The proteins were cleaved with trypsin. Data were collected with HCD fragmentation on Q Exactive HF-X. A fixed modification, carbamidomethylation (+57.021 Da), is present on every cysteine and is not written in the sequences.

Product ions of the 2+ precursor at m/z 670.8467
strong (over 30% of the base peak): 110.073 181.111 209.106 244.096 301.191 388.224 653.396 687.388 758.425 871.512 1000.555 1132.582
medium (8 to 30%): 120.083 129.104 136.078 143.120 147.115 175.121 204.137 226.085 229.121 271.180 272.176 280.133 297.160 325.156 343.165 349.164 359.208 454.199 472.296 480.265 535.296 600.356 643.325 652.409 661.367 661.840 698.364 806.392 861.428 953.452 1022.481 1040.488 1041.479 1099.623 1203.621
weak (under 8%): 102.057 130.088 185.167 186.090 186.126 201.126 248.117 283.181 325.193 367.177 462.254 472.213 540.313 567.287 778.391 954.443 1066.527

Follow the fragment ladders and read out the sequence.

Charge 2+ and m/z 670.8467 put the neutral mass of the precursor at 1339.679 Da.

y ladder, starting at 19.018 for water plus a proton, read from the C-terminus:
y1 147.115: +128.097 = K
y2 204.137: +57.022 = G
y3 301.191: +97.054 = P
y4 388.224: +87.033 = S
y5 535.296: +147.072 = F
y6 698.364: +163.068 = Y
y7 861.428: +163.064 = Y
y? 1132.582: +271.154 = a gap, left open
y? 1203.621: +71.039 = A
Subtract the last y ion from the whole peptide (MH+): 137.07 = H

The b ladder begins at 1.007 (a proton) and is read from the N-terminus:
b2 209.106: +208.099 = perhaps A + H (order unknown)
b4 367.177: +158.071 = perhaps A + S, or G + T (order unknown)
b5 480.265: +113.088 = L/I
b6 643.325: +163.060 = Y
b7 806.392: +163.067 = Y
b9 1040.488: +234.096 = perhaps A + Y, or F + S, or H + P (order unknown)
Whole peptide (MH+, less water) minus the last b ion: 282.19 = a gap, left open

Result: HA[158.071 Da]LYYFSPGK, incomplete where a mass is shown. Leu and Ile weigh the same, so both are written L.

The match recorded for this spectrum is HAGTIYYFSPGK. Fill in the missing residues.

GT accounts for the 158.071 gap (calc. 158.069).
Calculated mass 1339.656 Da; observed 1339.679 Da.

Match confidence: 99%
Marked peaks:
ion	m/z
Imm-H	110.07
Imm-F	120.08
y1-H2O	129.10
y1-NH3	130.09
Imm-Y	136.08
y1	147.12
a2	181.11
y2-H2O	186.13
y2	204.14
b2	209.11
b3-H2O	248.12
y3-H2O	283.18
y3	301.19
b4-H2O	349.16
b4	367.18
y4	388.22
b5-H2O	462.25
b5	480.27
y5	535.30
b6	643.33
p-H2O++	661.84
y6	698.36
b7	806.39
y7	861.43
b9-H2O	1022.48
b9	1040.49
y10	1132.58
y11	1203.62